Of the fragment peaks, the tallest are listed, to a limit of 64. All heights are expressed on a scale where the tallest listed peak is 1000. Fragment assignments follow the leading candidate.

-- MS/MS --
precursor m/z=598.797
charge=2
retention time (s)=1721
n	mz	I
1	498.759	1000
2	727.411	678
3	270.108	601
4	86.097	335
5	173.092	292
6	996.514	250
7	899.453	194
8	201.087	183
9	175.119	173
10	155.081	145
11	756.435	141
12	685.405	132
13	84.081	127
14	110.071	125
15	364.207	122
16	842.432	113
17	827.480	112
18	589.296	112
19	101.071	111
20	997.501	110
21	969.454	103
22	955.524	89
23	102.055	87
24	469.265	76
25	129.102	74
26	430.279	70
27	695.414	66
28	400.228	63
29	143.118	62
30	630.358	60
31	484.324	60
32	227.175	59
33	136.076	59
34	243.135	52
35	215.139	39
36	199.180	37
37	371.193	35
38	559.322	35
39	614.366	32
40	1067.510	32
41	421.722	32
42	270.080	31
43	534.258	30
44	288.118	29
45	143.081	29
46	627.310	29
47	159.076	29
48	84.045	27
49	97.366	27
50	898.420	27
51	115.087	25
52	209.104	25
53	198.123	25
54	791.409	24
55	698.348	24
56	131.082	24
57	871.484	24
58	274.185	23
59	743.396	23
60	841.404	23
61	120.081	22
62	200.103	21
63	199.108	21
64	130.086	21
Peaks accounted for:
175.119: y1
430.279: y4
559.322: y5
630.358: y6
727.411: y7
364.207: y7^2+
842.432: y8
421.722: y8^2+
899.453: y9
996.514: y10
498.759: y10^2+
201.087: b2
173.092: a2
115.087: AA-CO internal
143.081: AA internal
155.081: PG internal
215.139: EL-CO internal
243.135: EL internal
270.108: PGD internal
84.045: immonium E-H2O
86.097: immonium L/I
102.055: immonium E
Peptide: AEPGDPAELAAR, 0.99
Modifications: none; Monoisotopic mass: 1195.5833 Da; Share of listed intensity explained: 66%; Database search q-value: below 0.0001; Neutral mass: 1195.579 Da; Order taken from the database: A1-E2, L9-A11

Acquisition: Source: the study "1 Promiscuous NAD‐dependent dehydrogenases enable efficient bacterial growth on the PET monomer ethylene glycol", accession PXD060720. The biological source of the sample is Paracoccus denitrificans SD1. Recorded for this sample: material: cells. The digesting enzyme was trypsin. Acquisition: HCD on Orbitrap Exploris 480.